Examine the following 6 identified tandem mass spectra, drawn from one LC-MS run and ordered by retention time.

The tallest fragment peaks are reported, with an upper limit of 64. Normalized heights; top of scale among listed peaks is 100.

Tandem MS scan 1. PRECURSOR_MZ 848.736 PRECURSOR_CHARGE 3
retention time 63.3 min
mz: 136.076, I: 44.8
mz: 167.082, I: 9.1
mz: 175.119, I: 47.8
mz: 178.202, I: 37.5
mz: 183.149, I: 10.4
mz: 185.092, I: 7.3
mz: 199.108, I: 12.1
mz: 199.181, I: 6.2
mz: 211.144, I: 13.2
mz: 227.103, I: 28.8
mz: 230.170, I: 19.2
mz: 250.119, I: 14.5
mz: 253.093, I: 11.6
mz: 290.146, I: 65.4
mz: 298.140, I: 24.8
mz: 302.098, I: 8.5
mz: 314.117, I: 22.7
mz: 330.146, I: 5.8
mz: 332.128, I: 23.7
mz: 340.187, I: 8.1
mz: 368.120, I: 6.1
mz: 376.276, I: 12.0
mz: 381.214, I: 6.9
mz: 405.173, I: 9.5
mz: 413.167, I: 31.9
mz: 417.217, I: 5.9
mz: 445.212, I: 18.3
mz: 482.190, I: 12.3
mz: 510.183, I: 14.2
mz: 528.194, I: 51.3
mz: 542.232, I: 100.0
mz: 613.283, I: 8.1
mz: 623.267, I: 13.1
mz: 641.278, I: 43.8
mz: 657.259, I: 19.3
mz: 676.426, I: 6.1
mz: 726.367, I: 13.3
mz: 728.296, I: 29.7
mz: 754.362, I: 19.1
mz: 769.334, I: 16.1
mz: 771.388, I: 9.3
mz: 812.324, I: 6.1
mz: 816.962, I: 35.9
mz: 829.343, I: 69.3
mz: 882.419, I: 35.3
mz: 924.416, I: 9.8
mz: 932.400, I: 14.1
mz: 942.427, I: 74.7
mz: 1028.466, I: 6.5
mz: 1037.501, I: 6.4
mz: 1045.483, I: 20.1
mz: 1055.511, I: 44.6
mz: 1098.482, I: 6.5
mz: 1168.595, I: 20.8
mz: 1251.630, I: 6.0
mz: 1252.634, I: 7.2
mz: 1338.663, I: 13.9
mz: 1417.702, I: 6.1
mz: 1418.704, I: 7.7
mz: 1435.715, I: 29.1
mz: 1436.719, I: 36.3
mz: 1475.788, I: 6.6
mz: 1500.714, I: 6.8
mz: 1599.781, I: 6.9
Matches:
1. LPEADDIQYPSM[Oxidation]LLLTADHDDR (prob. 95%)
Assignments: 175.119 y1+ +R; 290.146 y2+ +D; 405.173 y3+ +D; 542.232 y4+ +H; 657.259 y5+ +D; 728.296 y6+ +A; 829.343 y7+ +T; 942.427 y8+ +L; 1055.511 y9+ +L; 1168.595 y10+ +L; 211.144 b2+ +LP; 340.187 b3+ +E; 641.278 b6+ +ADD; 754.362 b7+ +I; 882.419 b8+ +Q; 1045.483 b9+ +Y; 812.324 y7-NH3+; 924.416 y8-H2O+; 1037.501 y9-H2O+; 1251.630 y11-CH4SO+; 1338.663 y12-CH4SO+; 1435.715 y13-CH4SO+; 623.267 b6-H2O+; 1028.466 b9-NH3+; 183.149 a2+; 613.283 a6+; 726.367 a7+; 167.082 int(PS-H2O); 185.092 int(PS); 199.108 int(PE-CO); 227.103 int(PE); 253.093 int(DH); 298.140 int(PEA); 302.098 int(ADD); 314.117 int(PSM[Oxidation]-H2O); 332.128 int(PSM[Oxidation]); 368.120 int(DHD); 413.167 int(PEAD); 445.212 int(PSM[Oxidation]L); 528.194 int(PEADD); 136.076 imm Y; 1252.634 y11-CH4SO+ M+1; 1436.719 y13-CH4SO+ M+1

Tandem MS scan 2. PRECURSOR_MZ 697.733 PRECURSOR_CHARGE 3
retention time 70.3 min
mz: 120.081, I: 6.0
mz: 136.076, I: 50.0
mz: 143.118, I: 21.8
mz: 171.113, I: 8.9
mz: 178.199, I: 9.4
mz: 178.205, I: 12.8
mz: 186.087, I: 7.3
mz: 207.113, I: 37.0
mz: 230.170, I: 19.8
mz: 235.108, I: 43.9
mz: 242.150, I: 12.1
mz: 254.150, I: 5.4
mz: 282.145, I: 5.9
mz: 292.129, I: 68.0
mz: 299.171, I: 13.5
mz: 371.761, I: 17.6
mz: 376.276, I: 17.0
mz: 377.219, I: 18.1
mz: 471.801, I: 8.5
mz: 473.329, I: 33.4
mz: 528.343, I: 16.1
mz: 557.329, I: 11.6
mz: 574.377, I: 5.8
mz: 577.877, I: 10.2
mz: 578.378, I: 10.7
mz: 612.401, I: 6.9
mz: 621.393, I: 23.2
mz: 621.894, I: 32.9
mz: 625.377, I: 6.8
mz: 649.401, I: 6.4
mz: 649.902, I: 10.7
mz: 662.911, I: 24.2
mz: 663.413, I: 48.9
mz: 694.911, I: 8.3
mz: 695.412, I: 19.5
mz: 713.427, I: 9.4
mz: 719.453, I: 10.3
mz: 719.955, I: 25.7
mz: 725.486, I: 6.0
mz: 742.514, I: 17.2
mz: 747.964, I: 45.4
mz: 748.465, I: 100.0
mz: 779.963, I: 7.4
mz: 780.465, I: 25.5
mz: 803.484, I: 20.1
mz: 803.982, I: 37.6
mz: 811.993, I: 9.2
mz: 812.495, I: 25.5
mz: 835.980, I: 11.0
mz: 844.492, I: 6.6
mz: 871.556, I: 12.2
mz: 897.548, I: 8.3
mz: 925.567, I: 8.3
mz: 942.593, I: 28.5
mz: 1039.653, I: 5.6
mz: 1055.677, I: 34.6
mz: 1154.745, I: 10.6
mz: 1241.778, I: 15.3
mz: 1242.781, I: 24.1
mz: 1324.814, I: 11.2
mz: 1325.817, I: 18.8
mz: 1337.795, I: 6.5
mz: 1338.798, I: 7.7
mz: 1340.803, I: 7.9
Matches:
1. YAGLQGLM[Oxidation]SVLAEIRPK[TMT6plex] (prob. 99%)
Assignments: 376.276 y1+ +K[TMT6plex]; 473.329 y2+ +P; 742.514 y4+ +IR; 371.761 y4++; 871.556 y5+ +E; 942.593 y6+ +A; 471.801 y6++; 1055.677 y7+ +L; 528.343 y7++; 1154.745 y8+ +V; 577.877 y8++; 1241.778 y9+ +S; 621.393 y9++; 694.911 y10++ +M[Oxidation]; 779.963 y12++ +GL; 235.108 b2+ +YA; 292.129 b3+ +G; 612.401 y3-NH3+; 725.486 y4-NH3+; 925.567 y6-NH3+; 1324.814 y10-CH4SO+; 662.911 y10-CH4SO++; 747.964 y12-CH4SO++; 207.113 a2+; 242.150 int(AGL); 299.171 int(GLQ); 136.076 imm Y; 230.170 cleaved tag; 578.378 y8++ M+1; 621.894 y9++ M+1

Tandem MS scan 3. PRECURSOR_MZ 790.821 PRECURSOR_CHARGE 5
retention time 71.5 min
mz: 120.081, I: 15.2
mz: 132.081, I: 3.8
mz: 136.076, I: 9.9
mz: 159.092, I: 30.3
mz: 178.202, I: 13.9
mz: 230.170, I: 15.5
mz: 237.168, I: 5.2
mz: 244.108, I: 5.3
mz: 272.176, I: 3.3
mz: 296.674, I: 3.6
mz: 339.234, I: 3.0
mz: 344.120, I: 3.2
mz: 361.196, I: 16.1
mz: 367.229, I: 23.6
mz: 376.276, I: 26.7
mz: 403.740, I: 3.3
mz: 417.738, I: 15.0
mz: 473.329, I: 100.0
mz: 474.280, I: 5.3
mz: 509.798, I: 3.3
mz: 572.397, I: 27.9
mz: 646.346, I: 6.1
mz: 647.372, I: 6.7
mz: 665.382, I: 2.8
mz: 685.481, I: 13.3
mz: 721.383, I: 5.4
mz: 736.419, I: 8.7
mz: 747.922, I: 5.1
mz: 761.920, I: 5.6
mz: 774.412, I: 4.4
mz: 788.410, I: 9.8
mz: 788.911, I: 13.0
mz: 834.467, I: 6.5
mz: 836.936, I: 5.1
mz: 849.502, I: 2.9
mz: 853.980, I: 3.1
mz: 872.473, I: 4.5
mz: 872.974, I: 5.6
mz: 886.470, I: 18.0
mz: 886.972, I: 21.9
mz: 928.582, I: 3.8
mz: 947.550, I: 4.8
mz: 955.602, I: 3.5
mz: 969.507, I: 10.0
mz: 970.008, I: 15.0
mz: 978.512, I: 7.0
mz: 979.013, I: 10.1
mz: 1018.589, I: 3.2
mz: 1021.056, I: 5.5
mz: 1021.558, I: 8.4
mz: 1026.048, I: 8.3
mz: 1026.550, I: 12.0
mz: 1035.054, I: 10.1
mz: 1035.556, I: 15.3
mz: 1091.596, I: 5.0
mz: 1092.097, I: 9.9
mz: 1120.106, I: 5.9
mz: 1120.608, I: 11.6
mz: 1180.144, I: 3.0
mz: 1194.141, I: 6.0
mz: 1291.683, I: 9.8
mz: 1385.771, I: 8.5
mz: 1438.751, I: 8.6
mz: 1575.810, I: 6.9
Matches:
1. [TMT6plex]-HPQELLASADFHPVPSIIGFNNDEYGWIVPK[TMT6plex] as its M+1 isotope (prob. 98%)
Assignments: 376.276 y1+ +K[TMT6plex]; 473.329 y2+ +P; 237.168 y2++; 572.397 y3+ +V; 685.481 y4+ +I; 928.582 y6+ +GW; 367.229 b1+ +[TMT6plex]-H; 296.674 b3++ +PQ; 721.383 b4+ +E; 361.196 b4++; 834.467 b5+ +L; 417.738 b5++; 947.550 b6+ +L; 474.280 b6++; 1018.589 b7+ +A; 509.798 b7++; 1291.683 b10+ +SAD; 646.346 b10++; 1438.751 b11+ +F; 1575.810 b12+ +H; 788.410 b12++; 836.936 b13++ +P; 886.470 b14++ +V; 978.512 b16++ +PS; 1035.054 b17++ +I; 1091.596 b18++ +I; 1120.106 b19++ +G; 969.507 b16-H2O++; 970.008 b16-NH3++; 1026.048 b17-H2O++; 1026.550 b17-NH3++; 339.234 a1+; 244.108 int(GW); 344.120 int(NND); 120.081 imm F; 136.076 imm Y; 159.092 imm W; 230.170 cleaved tag; 788.911 b12++ M+1; 886.972 b14++ M+1; 979.013 b16++ M+1; 1035.556 b17++ M+1; 1092.097 b18++ M+1; 1120.608 b19++ M+1

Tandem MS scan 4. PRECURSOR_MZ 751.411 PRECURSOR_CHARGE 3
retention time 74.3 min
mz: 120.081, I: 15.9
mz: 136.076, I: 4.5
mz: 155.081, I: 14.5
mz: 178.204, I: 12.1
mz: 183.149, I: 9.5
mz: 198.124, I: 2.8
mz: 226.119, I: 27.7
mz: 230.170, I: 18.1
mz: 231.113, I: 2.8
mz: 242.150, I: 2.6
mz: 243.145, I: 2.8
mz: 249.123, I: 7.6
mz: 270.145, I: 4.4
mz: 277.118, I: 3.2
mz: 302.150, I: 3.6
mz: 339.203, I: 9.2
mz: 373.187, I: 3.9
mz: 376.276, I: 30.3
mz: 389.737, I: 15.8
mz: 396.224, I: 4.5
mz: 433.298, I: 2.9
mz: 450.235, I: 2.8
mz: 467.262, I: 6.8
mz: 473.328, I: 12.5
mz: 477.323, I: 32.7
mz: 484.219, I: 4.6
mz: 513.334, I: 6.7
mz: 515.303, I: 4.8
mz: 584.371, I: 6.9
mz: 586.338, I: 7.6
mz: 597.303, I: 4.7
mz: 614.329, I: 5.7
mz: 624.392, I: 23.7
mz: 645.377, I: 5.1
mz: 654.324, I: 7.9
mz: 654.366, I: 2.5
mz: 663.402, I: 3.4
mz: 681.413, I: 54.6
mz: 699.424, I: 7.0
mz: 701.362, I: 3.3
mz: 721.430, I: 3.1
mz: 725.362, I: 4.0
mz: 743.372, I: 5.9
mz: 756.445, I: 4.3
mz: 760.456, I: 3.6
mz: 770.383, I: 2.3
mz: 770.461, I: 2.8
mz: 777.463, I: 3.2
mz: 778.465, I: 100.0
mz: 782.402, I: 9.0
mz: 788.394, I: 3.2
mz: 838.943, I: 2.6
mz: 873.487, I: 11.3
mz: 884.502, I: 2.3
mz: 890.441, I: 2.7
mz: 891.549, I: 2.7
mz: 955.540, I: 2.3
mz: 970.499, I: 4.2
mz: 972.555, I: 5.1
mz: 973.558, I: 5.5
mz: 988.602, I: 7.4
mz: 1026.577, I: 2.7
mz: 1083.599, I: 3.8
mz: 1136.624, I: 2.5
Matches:
1. EFPQLGAFSSLSPIPGFTK[TMT6plex] (prob. 99%)
Assignments: 376.276 y1+ +K[TMT6plex]; 477.323 y2+ +T; 624.392 y3+ +F; 681.413 y4+ +G; 778.465 y5+ +P; 389.737 y5++; 891.549 y6+ +I; 988.602 y7+ +P; 277.118 b2+ +EF; 743.372 b7+; 890.441 b8+ +F; 663.402 y4-H2O+; 760.456 y5-H2O+; 484.219 b4-H2O+; 597.303 b5-H2O+; 654.324 b6-H2O+; 725.362 b7-H2O+; 249.123 a2+; 155.081 int(PG); 198.124 int(PQ-CO); 226.119 int(PQ); 242.150 int(QL); 302.150 int(PGF); 339.203 int(PQL); 373.187 int(FPQ); 396.224 int(PQLG); 467.262 int(PQLGA); 614.329 int(PQLGAF); 120.081 imm F; 230.170 cleaved tag

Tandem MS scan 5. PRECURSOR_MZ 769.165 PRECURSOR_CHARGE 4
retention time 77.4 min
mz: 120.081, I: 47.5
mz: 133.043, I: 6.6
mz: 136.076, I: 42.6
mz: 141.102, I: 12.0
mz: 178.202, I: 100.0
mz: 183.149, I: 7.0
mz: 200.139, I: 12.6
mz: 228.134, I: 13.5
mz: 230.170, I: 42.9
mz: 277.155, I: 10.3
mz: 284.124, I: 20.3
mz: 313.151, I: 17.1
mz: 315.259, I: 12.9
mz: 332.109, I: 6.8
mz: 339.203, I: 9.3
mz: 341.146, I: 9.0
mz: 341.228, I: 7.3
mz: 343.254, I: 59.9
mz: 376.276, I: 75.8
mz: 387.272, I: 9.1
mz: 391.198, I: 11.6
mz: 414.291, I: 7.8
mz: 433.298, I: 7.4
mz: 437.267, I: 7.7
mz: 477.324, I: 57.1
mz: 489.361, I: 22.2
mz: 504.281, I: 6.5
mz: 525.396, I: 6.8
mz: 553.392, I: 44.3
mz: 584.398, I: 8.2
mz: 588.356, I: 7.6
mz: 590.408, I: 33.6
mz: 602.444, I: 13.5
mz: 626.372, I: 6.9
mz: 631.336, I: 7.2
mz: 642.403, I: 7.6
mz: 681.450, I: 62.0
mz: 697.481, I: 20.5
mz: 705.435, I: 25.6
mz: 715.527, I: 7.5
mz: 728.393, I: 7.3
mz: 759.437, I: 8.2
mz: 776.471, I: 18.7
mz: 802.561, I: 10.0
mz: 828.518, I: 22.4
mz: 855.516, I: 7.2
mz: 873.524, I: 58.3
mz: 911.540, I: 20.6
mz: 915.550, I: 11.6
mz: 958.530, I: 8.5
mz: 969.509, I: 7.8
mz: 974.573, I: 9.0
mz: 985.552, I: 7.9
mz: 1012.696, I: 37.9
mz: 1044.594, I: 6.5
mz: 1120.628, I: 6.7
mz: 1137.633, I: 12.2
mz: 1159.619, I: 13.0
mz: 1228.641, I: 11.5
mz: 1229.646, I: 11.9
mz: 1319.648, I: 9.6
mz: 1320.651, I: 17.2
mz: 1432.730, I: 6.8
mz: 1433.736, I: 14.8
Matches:
1. [TMT6plex]-IPLQFSEDC[Carbamidomethyl]LYLNIYTPADLTK[TMT6plex] as its M+1 isotope (prob. 98%)
Assignments: 376.276 y1+ +K[TMT6plex]; 477.324 y2+ +T; 590.408 y3+ +L; 705.435 y4+ +D; 776.471 y5+ +A; 873.524 y6+ +P; 437.267 y6++; 974.573 y7+ +T; 1137.633 y8+ +Y; 343.254 b1+ +[TMT6plex]-I; 553.392 b3+ +PL; 681.450 b4+ +Q; 828.518 b5+ +F; 915.550 b6+ +S; 1044.594 b7+ +E; 1159.619 b8+ +D; 1319.648 b9+ +C[Carbamidomethyl]; 1432.730 b10+ +L; 855.516 y6-H2O+; 315.259 a1+; 525.396 a3+; 200.139 int(LN-CO); 228.134 int(LN); 277.155 int(LY); 284.124 int(PAD); 332.109 int(SED); 339.203 int(PLQ); 391.198 int(YLN); 504.281 int(LYLN); 120.081 imm F; 133.043 imm C(cam); 136.076 imm Y; 230.170 cleaved tag; 1320.651 b9+ M+1; 1433.736 b10+ M+1

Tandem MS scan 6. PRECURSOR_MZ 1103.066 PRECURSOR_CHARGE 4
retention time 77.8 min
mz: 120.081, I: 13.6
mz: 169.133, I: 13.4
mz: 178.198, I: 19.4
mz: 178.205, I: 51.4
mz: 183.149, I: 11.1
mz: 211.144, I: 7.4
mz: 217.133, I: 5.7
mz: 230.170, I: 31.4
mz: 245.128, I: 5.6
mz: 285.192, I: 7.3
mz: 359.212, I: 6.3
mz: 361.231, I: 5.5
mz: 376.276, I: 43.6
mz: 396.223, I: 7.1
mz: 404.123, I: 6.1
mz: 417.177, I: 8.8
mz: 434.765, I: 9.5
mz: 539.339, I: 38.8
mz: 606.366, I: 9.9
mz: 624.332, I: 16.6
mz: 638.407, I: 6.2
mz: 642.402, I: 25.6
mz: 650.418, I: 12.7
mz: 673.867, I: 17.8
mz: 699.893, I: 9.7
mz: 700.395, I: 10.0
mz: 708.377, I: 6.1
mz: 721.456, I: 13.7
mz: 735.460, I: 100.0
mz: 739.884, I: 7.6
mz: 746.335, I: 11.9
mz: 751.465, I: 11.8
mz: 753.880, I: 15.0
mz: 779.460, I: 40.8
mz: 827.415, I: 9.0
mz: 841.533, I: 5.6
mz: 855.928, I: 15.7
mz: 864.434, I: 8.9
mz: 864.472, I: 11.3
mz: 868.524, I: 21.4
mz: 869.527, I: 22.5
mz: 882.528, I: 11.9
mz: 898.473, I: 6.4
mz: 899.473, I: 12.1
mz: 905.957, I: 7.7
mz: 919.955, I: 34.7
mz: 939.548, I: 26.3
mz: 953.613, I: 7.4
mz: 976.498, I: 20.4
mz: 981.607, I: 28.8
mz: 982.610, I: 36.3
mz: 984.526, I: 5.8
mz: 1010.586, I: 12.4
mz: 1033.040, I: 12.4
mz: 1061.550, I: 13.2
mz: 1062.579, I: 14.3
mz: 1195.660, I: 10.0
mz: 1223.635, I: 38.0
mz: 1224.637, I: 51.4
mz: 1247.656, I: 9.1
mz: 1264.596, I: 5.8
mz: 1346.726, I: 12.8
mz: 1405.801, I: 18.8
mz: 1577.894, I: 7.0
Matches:
1. [TMT6plex]-EIGLHPADGQVC[Carbamidomethyl]FGQLLGMC[Carbamidomethyl]DQISFPLGQAGFPVYK[TMT6plex] as its M+1 isotope (prob. 99%)
Assignments: 376.276 y1+ +K[TMT6plex]; 539.339 y2+ +Y; 638.407 y3+ +V; 735.460 y4+ +P; 882.528 y5+ +F; 939.548 y6+ +G; 1010.586 y7+ +A; 1195.660 y9+ +GQ; 1405.801 y11+ +PL; 359.212 b1+ +[TMT6plex]-E; 642.402 b4+ +IGL; 779.460 b5+ +H; 1062.579 b8+ +PAD; 1247.656 b10+ +GQ; 624.332 b10++; 1346.726 b11+ +V; 673.867 b11++; 753.880 b12++ +C[Carbamidomethyl]; 827.415 b13++ +F; 855.928 b14++ +G; 919.955 b15++ +Q; 976.498 b16++ +L; 1033.040 b17++ +L; 1061.550 b18++ +G; 1264.596 b21++ +MC[Carbamidomethyl]D; 751.465 a5+; 183.149 int(PL-CO); 211.144 int(PL); 217.133 int(FP-CO); 245.128 int(FP); 396.223 int(PLGQ); 404.123 int(C[Carbamidomethyl]DQ); 120.081 imm F; 230.170 cleaved tag

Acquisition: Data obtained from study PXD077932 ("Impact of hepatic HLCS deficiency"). The sample was obtained from Mus musculus. Experimental condition: run type: fraction series; material: liver; genotype: Hlcs floxed; time: 24 h fasted; tmt mix: eGFP-injected control and iCre-injected Hlcs liver knockout; fraction: 11. Peptides were produced with trypsin as the protease. Fragment spectra were generated by HCD and measured on Orbitrap Fusion Lumos.